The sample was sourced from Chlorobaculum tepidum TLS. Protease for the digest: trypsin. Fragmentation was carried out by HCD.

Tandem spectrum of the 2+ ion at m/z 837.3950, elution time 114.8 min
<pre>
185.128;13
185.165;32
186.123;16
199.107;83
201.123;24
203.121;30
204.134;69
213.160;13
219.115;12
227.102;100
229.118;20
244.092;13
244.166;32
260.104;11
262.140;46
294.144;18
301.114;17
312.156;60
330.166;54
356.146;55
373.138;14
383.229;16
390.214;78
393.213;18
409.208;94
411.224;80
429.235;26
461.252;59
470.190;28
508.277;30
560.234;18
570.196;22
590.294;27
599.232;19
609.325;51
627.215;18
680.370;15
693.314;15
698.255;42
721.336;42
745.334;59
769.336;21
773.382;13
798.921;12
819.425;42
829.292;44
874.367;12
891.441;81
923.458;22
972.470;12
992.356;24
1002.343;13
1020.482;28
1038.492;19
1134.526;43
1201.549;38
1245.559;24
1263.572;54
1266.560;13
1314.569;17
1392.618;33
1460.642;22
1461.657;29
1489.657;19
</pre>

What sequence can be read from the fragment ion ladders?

With m/z 837.3950 and charge 2+, the precursor has a neutral mass of 1672.775 Da.

Starting from water plus a proton (19.018), the y series reads from the C-terminus:
y2 204.134: +185.116 = maybe G + K; order not shown
y3 390.214: +186.080 = W
y4 461.252: +71.038 = A
y5 590.294: +129.042 = E
y6 721.336: +131.042 = M
y8 891.441: +170.105 = maybe A + V, or G + L/I; order not shown
y9 1020.482: +129.041 = E
y10 1134.526: +114.044 = N
y11 1263.572: +129.046 = E
y12 1392.618: +129.046 = E
y13 1489.657: +97.039 = P
Last y ion to MH+: 184.13 = maybe A + L/I; order not shown

Here is the b series, read from the N-terminus and starting from a proton (1.007):
b2 185.128: +184.121 = maybe A + L/I; order not shown
b4 411.224: +226.096 = maybe E + P; order not shown

What the steps support is [184.121]PEENE[170.105]MEAW[185.116]; they leave the rest open.

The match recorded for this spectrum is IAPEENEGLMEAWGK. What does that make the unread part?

IA weighs 184.121, for the gap of 184.121.
GL weighs 170.106, for the gap of 170.105.
GK weighs 185.116, for the gap of 185.116.
The whole peptide comes to 1672.777 Da, against 1672.775 measured.

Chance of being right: 99%
Ions assigned: 204.134 y2 +GK, 390.214 y3 +W, 461.252 y4 +A, 590.294 y5 +E, 721.336 y6 +M, 891.441 y8 +GL, 1020.482 y9 +E, 1134.526 y10 +N, 1263.572 y11 +E, 1392.618 y12 +E, 1489.657 y13 +P, 745.334 y13 2+, 185.128 b2 +IA, 411.224 b4 +PE, 186.123 y2-H2O, 1245.559 y11-H2O, 393.213 b4-H2O, 1266.560 b12-H2O, 383.229 a4, 301.114 internal NEG, 356.146 internal PEE, 373.138 internal EEN, 470.190 internal PEEN, 599.232 internal PEENE